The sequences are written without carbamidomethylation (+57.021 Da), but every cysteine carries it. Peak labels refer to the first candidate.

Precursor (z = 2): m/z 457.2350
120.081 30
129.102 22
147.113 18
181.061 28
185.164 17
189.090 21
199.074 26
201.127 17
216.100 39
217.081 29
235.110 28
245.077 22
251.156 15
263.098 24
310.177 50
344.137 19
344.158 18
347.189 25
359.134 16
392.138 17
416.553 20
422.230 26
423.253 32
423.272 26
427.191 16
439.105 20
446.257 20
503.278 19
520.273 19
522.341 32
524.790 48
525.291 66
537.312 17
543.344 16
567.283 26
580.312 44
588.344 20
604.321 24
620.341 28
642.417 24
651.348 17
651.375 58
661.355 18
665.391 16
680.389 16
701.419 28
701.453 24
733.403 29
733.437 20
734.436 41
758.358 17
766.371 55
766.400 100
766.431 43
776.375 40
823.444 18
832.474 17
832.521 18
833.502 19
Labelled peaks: 147.113 is y1+ +K, 310.177 is y2+ +Y, 651.375 is y5+ +EVL, 766.400 is y6+ +D, 129.102 is y1-H2O+, 235.110 is a2+, 120.081 is Imm-F
Likeliest peptide: FDEVLYK
Conf.: confident, 99%
Calculated mass: 912.4593 Da
Precursor error: -4.2 ppm
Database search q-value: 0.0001
Protein's organism: Homo sapiens

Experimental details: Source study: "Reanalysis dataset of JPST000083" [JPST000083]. Sample origin: Homo sapiens. The proteins underwent trypsin digestion. MS/MS acquired on TripleTOF 5600.